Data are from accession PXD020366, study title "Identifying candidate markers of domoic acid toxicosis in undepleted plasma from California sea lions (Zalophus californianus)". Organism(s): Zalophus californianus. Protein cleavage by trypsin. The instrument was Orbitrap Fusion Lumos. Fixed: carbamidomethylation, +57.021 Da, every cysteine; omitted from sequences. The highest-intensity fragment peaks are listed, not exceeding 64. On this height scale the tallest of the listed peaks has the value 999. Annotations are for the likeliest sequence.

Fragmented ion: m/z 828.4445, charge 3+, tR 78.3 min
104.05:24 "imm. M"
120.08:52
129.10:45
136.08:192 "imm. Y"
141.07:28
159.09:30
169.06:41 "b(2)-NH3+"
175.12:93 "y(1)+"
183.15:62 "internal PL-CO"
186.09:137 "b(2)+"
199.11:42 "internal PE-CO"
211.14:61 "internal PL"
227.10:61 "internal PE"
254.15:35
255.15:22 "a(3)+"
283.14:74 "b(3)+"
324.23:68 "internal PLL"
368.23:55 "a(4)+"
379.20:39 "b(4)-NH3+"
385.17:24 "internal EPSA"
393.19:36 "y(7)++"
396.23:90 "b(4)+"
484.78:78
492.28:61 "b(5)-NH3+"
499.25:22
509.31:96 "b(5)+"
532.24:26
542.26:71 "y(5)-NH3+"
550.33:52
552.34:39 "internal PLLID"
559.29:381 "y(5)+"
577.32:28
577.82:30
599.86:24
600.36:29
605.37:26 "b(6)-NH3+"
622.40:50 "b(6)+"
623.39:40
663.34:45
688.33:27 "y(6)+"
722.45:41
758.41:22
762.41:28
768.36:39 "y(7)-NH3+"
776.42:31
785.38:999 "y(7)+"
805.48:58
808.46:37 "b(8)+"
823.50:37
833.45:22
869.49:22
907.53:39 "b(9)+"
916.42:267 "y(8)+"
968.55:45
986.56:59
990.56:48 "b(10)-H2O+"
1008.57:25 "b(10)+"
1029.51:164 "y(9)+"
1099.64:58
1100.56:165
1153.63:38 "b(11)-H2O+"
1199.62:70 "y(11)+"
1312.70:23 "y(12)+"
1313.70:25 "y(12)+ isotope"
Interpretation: ANPLLIDAVTYLVALMPEPSAER
Est. probability: 99%
Error: -1.0 ppm | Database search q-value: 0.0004 | Protein match: Apolipoprotein B-100 isoform X1 (APOB, A0A6J2FF83) | Protein positions: 399-421 | Species: Zalophus californianus | Order taken from the database: A1-N2, D7-A8, V13-A14, P19-E22